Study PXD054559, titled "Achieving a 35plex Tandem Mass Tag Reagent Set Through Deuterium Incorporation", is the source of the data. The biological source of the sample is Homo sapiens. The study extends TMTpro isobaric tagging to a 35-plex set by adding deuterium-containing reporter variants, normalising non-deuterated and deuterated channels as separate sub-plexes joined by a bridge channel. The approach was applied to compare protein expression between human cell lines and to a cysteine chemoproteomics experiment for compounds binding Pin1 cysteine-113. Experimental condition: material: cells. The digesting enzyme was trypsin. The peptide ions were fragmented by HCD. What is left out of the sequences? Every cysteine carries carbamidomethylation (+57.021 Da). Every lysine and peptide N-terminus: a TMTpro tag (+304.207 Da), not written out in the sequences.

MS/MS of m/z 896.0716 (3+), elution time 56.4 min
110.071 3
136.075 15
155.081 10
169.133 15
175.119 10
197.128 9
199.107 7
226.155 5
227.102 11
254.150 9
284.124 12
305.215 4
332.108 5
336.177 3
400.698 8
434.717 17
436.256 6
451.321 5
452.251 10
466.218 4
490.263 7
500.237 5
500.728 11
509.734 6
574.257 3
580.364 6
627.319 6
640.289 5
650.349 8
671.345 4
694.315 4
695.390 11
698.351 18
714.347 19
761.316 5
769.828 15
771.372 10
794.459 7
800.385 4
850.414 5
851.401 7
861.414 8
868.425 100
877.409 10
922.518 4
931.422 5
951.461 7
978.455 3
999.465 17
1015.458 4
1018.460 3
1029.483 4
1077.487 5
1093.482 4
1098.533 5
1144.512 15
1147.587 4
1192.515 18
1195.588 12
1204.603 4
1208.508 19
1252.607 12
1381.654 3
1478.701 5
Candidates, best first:
1. M[Oxidation]FDYTDDPEGPVMPGSHSVER - 98%
Mods: oxidation on M1
Molecular formula: C109[13C]7H173N27[15N]2O40S2
Calculated monoisotopic mass: 2685.2012 Da
Precursor mass error: -3.0 ppm
Marked peaks:
m/z 110.071: imm(H)
m/z 136.075: imm(Y)
m/z 155.081: internal-GP
m/z 169.133: internal-PV-CO
m/z 175.119: y1
m/z 197.128: internal-PV
m/z 199.107: internal-PE-CO
m/z 227.102: internal-PE
m/z 254.150: internal-GPV
m/z 284.124: internal-PEG
m/z 305.215: whole tag
m/z 332.108: internal-TDD
m/z 434.717: y8^2+
m/z 452.251: b1
m/z 490.263: y4
m/z 500.237: y9^2+
m/z 627.319: y5
m/z 650.349: b3-CH4SO
m/z 714.347: b3
m/z 771.372: y7
m/z 850.414: y8-H2O
m/z 851.401: y8-NH3
m/z 868.425: y8
m/z 877.409: b4
m/z 978.455: b5
m/z 999.465: y9
m/z 1029.483: b6-CH4SO
m/z 1093.482: b6
m/z 1098.533: y10
m/z 1144.512: b7-CH4SO
m/z 1195.588: y11
m/z 1208.508: b7
m/z 1252.607: y12
m/z 1381.654: y13
m/z 1478.701: y14